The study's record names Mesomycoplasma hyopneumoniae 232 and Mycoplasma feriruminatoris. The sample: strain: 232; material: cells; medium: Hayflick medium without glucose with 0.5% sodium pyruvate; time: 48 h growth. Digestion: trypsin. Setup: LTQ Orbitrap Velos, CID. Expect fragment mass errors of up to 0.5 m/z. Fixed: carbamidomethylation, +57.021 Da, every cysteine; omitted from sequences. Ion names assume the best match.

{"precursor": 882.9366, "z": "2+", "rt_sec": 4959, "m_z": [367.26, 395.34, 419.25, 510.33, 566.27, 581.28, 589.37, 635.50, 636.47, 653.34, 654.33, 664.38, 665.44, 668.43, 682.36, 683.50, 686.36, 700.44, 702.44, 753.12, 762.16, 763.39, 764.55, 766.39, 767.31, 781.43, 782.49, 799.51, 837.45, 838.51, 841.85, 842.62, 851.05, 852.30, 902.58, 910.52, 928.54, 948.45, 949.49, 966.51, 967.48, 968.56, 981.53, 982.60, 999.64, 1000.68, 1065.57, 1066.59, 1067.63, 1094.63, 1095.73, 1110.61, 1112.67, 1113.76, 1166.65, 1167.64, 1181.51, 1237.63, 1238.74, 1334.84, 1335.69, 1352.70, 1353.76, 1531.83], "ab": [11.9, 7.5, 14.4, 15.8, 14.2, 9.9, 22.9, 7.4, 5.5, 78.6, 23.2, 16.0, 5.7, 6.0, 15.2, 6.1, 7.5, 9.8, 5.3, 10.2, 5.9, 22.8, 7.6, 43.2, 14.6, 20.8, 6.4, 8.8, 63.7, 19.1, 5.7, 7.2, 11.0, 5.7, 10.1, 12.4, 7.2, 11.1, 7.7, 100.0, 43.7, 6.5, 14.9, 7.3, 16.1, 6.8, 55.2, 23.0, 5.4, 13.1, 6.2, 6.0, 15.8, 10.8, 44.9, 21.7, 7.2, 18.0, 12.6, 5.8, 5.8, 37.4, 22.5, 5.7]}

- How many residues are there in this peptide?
  It contains 17 residues.

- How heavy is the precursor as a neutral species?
  Using (m/z − 1.00728) × 2, the mass is 1763.859 Da.

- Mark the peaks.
  b4-H2O	395.34
y4	419.25
b5-H2O	510.33
y5	566.27
b6-H2O	581.28
y6	653.34
y6 13C	654.33
b7-H2O	682.36
b7-H2O 13C	683.50
b7	700.44
y15-H2O(2+)	753.12
y15(2+)	762.16
y7	766.39
y7 13C	767.31
b8-H2O	781.43
b8-H2O 13C	782.49
b8	799.51
y8	837.45
y8 13C	838.51
b9-H2O	910.52
b9	928.54
y9-H2O	948.45
y9	966.51
y9 13C	967.48
b10-H2O	981.53
b10-H2O 13C	982.60
b10	999.64
b10 13C	1000.68
y10	1065.57
y10 13C	1066.59
b11-H2O	1094.63
b11-H2O 13C	1095.73
b11	1112.67
b11 13C	1113.76
y11	1166.65
y11 13C	1167.64
b12-H2O	1181.51
y12	1237.63
y12 13C	1238.74
y13-NH3	1335.69
y13	1352.70
y13 13C	1353.76
b15	1531.83

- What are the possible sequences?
  ELGIDATVEALSM[Oxidation]GQSK
How sure: very high
Runners-up: n/a

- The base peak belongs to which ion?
  You are looking at y9 at m/z 966.51, which corresponds to the last 9 residues (EALSMGQSK), charge 1+.

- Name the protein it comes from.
  Pentitol phosphotransferase enzyme II, B component (sgaB, Q600R7, Mesomycoplasma hyopneumoniae), residues 29 to 45.

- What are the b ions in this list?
  b7, b8, b9, b10, b11 and b15.